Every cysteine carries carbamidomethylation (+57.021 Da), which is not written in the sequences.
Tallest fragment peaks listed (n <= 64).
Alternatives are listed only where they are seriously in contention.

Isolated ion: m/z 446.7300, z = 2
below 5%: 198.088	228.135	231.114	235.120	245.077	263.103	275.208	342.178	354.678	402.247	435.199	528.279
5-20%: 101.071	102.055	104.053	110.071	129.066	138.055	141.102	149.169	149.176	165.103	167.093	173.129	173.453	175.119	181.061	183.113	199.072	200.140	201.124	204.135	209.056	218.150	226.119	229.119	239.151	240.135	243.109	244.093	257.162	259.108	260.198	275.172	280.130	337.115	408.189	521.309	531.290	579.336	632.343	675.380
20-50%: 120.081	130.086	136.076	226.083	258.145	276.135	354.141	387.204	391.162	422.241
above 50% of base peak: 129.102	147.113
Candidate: ENQVFQK (prob. 99%)
Elemental formula: C39H61N11O13
Precursor error: +0.5 ppm
Intensity explained: 50%
Measured neutral mass: 891.445 Da
Order not shown by the fragments: E1-N2
Fragment ions: y1 +K = 147.113; y2 +Q = 275.172; y3 +F = 422.241; y4 +V = 521.309; b2 +EN = 244.093; y1-H2O = 129.102; y1-NH3 = 130.086; y2-H2O = 257.162; y2-NH3 = 258.145; y5-NH3 = 632.343; b2-H2O = 226.083; b3-H2O = 354.141; a1 = 102.055; int NQV = 342.178; Q immonium = 101.071; F immonium = 120.081

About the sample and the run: The sample was taken from Fusobacterium nucleatum subsp. nucleatum ATCC 23726. Digested with trypsin. Precursors were fragmented using HCD; instrument: Orbitrap Fusion.